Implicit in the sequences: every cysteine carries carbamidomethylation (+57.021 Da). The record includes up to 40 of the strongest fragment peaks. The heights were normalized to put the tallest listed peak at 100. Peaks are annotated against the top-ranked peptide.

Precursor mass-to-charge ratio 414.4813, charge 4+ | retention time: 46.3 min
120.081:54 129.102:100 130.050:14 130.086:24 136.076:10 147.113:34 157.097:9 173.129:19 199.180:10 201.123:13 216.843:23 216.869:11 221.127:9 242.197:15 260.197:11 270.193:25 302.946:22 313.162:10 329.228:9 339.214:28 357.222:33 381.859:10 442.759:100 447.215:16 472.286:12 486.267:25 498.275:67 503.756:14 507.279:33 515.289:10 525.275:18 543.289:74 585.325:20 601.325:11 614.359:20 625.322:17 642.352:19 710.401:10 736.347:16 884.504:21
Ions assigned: 129.10 y(1)-H2O, 442.76 y(7)++, 543.29 b(5), 498.28 y(8)-H2O++, 147.11 y(1), 507.28 y(8)++, 357.22 b(3), 339.21 b(3)-H2O, 270.19 b(2), 486.27 b(4), 130.09 y(1)-NH3, 884.50 y(7), 585.33 y(10)++, 614.36 a(6), 173.13 internal LS-CO, 642.35 b(6), 525.28 b(5)-H2O, 625.32 internal PWRGQ, 242.20 a(2), 201.12 internal LS, 260.20 y(2), 329.23 a(3), 157.10 internal GV
Assignment: RLSEGVEPWRGQLK
Chance of being right: 0.99
Formula: C73H119N23O21
Calculated monoisotopic mass: 1653.8951 Da
Error: +0.6 ppm
Cleavages seen: 8 of 13
Protein's organism: Homo sapiens
Measured neutral mass: 1653.896 Da

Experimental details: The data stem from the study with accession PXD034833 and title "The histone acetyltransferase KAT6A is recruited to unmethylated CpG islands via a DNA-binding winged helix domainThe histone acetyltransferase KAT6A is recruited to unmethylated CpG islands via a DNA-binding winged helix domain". In terms of species, the sample is from Homo sapiens. Conditions of this sample: strain: HEK293; material: cells; extract: FLAG immunoprecipitation. Peptides were produced with trypsin as the protease. Acquisition: HCD on Q Exactive HF.